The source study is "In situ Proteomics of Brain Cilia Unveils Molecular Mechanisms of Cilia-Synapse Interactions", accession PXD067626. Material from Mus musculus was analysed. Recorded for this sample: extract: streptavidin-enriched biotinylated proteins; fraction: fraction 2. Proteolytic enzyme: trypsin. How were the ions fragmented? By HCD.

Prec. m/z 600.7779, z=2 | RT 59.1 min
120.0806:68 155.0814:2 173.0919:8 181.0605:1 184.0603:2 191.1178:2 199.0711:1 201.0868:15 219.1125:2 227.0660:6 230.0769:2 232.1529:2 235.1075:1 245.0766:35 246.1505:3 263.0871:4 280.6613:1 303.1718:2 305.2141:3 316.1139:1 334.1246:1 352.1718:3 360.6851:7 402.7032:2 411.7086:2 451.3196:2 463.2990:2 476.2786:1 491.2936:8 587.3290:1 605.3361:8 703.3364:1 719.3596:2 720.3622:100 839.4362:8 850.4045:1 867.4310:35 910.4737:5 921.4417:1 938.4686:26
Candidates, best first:
- (tmtpro)-WNDFAED (near certain)
Modified residues: a TMTpro tag on the N-terminus; Chemical formula: C48[13C]7H74N10[15N]2O18; Calculated monoisotopic mass: 1199.5420 Da; Share of listed intensity explained: 90%; Bond coverage: 5 of 6; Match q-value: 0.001; Residues the ladder does not order: E6-D7
Explained peaks: 263.0871 [y2], 334.1246 [y3], 491.2936 [b1], 605.3361 [b2], 720.3622 [b3], 867.4310 [b4], 938.4686 [b5], 245.0766 [y2-18], 316.1139 [y3-18], 587.3290 [b2-18], 703.3364 [b3-17], 850.4045 [b4-17], 921.4417 [b5-17], 463.2990 [a1], 839.4362 [a4], 910.4737 [a5], 173.0919 [int(AE-28)], 191.1178 [int(FA-28)], 201.0868 [int(AE)], 219.1125 [int(FA)], 230.0769 [int(ND)], 120.0806 [Imm-F], 305.2141 [whole tag]